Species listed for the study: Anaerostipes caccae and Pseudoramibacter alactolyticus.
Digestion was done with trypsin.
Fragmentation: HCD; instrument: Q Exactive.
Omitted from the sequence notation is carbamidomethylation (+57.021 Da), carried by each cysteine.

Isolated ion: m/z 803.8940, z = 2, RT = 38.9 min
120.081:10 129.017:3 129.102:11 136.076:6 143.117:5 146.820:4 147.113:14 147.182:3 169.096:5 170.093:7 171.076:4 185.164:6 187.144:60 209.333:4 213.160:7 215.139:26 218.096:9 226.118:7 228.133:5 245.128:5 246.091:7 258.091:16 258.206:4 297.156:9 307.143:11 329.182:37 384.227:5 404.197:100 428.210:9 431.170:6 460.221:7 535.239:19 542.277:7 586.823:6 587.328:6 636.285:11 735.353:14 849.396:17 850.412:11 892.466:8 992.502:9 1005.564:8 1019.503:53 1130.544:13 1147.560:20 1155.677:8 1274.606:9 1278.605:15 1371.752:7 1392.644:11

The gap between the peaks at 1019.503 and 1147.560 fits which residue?
Difference 128.057, in line with glutamine (Q) (residue mass 128.059).

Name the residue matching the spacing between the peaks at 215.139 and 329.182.
The match is asparagine (N): gap 114.043, residue mass 114.043.

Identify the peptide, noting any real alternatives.
TLNMQGLNVTMPCK
Posterior probability: 99%
Lower-ranked matches: none close

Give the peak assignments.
{"y1-H2O": 129.102, "y1": 147.113, "a2": 187.144, "b2": 215.139, "internal NM-CO": 218.096, "internal LN": 228.133, "internal NM": 246.091, "internal PC": 258.091, "y2": 307.143, "b3": 329.182, "internal GLNV": 384.227, "y3": 404.197, "internal NMQG": 431.170, "b4": 460.221, "y4": 535.239, "y5": 636.285, "y6": 735.353, "y7": 849.396, "y9": 1019.503, "y10-NH3": 1130.544, "y10": 1147.560, "y11": 1278.605, "y12": 1392.644}

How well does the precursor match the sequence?
We calculate m/z 803.8911, so the error is +3.6 ppm.